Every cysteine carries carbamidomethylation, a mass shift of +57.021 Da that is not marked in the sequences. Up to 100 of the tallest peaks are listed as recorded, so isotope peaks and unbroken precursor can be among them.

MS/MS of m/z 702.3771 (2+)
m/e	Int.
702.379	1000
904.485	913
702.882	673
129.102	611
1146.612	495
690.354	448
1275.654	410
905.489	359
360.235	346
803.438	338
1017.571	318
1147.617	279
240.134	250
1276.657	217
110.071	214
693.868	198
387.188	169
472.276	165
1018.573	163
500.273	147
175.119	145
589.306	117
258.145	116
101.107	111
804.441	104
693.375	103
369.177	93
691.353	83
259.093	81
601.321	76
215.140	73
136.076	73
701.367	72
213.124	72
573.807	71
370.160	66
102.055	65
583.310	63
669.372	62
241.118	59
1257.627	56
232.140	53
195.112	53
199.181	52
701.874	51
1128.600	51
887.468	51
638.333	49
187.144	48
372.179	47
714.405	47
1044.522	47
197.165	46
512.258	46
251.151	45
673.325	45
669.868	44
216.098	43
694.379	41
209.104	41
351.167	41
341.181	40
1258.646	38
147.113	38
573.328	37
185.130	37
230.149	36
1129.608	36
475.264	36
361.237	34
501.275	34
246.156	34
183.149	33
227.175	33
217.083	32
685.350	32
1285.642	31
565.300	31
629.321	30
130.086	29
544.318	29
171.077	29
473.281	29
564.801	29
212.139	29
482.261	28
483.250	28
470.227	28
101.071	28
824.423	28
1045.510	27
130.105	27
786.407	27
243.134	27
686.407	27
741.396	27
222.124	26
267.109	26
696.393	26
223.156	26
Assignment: KEEITITNDKGR (prob. 0.99)
PTMs: none | Calculated mass: 1402.7416 Da | Intensity explained: 80% | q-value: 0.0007
Explained peaks: 101.107 is a1; 102.055 is immonium E; 175.119 is y1; 187.144 is int(IT-CO); 215.140 is int(IT); 216.098 is int(TN); 230.149 is a2; 232.140 is y2; 240.134 is b2-H2O; 241.118 is b2-NH3; 243.134 is int(EI); 258.145 is b2; 259.093 is int(EE); 360.235 is y3; 361.237 is y3 iso1; 369.177 is b3-H2O; 370.160 is b3-NH3; 372.179 is int(EEI); 387.188 is b3; 472.276 is a4; 473.281 is a4 iso1; 475.264 is y4; 482.261 is b4-H2O; 483.250 is b4-NH3; 500.273 is b4; 501.275 is b4 iso1; 564.801 is y10-H2O 2+; 565.300 is y10-NH3 2+; 573.328 is a5; 573.807 is y10 2+; 583.310 is b5-H2O; 589.306 is y5; 601.321 is b5; 629.321 is y11-H2O 2+; 638.333 is y11 2+; 673.325 is y6-NH3; 686.407 is a6; 690.354 is y6; 691.353 is y6 iso1; 693.375 is precursor-H2O 2+; 693.868 is precursor-NH3 2+; 696.393 is b6-H2O; 702.379 is precursor 2+; 702.882 is precursor 2+ iso1; 714.405 is b6; 786.407 is y7-NH3; 803.438 is y7; 804.441 is y7 iso1; 904.485 is y8; 905.489 is y8 iso1; 1017.571 is y9; 1018.573 is y9 iso1; 1044.522 is b9; 1128.600 is y10-H2O; 1129.608 is y10-H2O iso1; 1146.612 is y10; 1147.617 is y10 iso1; 1275.654 is y11; 1276.657 is y11 iso1

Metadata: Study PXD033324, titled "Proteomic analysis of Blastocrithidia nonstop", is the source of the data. Proteomic analysis of the trypanosomatid Blastocrithidia nonstop (strain p57), which uses an unusual genetic code, was carried out to confirm that in-frame stop codons are translated. there are no comparison groups. The sample: organism: Blastocrithidia nonstop; strain: p57; material: cells; extract: tryptic peptides (FASP). The proteins had been digested by trypsin. Acquisition: HCD on LTQ Orbitrap Elite.